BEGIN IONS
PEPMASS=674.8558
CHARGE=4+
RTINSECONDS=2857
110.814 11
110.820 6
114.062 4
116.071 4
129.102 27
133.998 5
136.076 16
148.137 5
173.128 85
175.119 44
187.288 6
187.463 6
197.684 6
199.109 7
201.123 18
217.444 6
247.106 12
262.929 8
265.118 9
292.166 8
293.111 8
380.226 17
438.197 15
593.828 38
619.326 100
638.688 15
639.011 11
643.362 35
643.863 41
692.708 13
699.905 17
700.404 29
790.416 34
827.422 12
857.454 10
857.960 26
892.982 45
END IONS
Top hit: SLQYEYKANSNLVLQADRSLIDR 0.90
Modifications: none | Molecular formula: C117H190N34O39 | Calculated monoisotopic mass: 2695.3929 Da | Precursor error: +0.4 ppm | Intensity explained: 53% | Protein: U5 small nuclear ribonucleoprotein 200 kDa helicase (SNRNP200, O75643) | Protein positions: 8-30 | Precursor neutral mass: 2695.394 Da | Residues the ladder does not order: S1-L2, Q3-E5, Y6-K7, N9-N11, L14-A16, R18-D22
Annotation:
* 173.13 = a2
* 892.98 = y16 2+
* 175.12 = y1
* 643.86 = y11 2+ M+1
* 593.83 = y10 2+
* 643.36 = y11 2+
* 201.12 = b2
* 380.23 = y6 2+
* 699.91 = y12 2+
* 136.08 = imm Y
* 692.71 = y18 3+
* 857.45 = y15 2+
* 265.12 = internal-YE-CO
* 292.17 = y7 3+
* 293.11 = internal-YE

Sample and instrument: Sample from Homo sapiens. For digestion, trypsin was used. Fragmentation technique: HCD.